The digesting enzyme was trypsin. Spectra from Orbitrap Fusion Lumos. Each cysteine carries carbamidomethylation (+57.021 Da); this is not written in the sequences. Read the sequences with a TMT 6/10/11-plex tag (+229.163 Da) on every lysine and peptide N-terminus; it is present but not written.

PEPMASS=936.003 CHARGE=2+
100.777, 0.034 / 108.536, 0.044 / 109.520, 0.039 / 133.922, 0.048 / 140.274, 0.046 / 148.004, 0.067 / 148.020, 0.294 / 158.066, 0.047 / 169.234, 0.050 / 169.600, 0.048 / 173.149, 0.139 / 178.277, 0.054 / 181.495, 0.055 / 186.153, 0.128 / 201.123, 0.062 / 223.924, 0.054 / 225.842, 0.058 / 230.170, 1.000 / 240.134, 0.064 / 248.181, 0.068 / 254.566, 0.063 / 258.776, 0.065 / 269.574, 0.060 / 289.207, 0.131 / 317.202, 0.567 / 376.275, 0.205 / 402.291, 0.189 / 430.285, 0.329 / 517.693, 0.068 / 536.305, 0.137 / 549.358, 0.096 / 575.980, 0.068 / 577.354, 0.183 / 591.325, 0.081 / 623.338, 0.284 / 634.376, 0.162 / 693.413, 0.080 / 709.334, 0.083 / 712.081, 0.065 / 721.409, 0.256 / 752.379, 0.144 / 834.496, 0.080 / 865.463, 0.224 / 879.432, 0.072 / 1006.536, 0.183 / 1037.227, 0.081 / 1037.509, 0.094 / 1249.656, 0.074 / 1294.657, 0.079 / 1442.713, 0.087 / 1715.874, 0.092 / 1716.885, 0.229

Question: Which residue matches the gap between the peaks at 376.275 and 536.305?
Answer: The step is 160.030; cysteine (C) with carbamidomethylation has residue mass 160.031 and matches it.

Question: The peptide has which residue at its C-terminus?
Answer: Lysine (K).

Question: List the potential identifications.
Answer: SLFGSIGDIESCK
Reliability: high

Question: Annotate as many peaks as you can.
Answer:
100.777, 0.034 [?] / 108.536, 0.044 [?] / 109.520, 0.039 [?] / 133.922, 0.048 [?] / 140.274, 0.046 [?] / 148.004, 0.067 [?] / 148.020, 0.294 [?] / 158.066, 0.047 [?] / 169.234, 0.050 [?] / 169.600, 0.048 [?] / 173.149, 0.139 [?] / 178.277, 0.054 [?] / 181.495, 0.055 [?] / 186.153, 0.128 [?] / 201.123, 0.062 [internal SI] / 223.924, 0.054 [?] / 225.842, 0.058 [?] / 230.170, 1.000 [cleaved tag] / 240.134, 0.064 [?] / 248.181, 0.068 [?] / 254.566, 0.063 [?] / 258.776, 0.065 [?] / 269.574, 0.060 [?] / 289.207, 0.131 [a1] / 317.202, 0.567 [b1] / 376.275, 0.205 [y1] / 402.291, 0.189 [a2] / 430.285, 0.329 [b2] / 517.693, 0.068 [?] / 536.305, 0.137 [y2] / 549.358, 0.096 [a3] / 575.980, 0.068 [?] / 577.354, 0.183 [b3] / 591.325, 0.081 [?] / 623.338, 0.284 [y3] / 634.376, 0.162 [b4] / 693.413, 0.080 [a5] / 709.334, 0.083 [?] / 712.081, 0.065 [?] / 721.409, 0.256 [b5] / 752.379, 0.144 [y4] / 834.496, 0.080 [b6] / 865.463, 0.224 [y5] / 879.432, 0.072 [?] / 1006.536, 0.183 [b8] / 1037.227, 0.081 [?] / 1037.509, 0.094 [y7] / 1249.656, 0.074 [?] / 1294.657, 0.079 [y10] / 1442.713, 0.087 [?] / 1715.874, 0.092 [?] / 1716.885, 0.229 [?]

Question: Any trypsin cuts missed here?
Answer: Missed cleavages: none.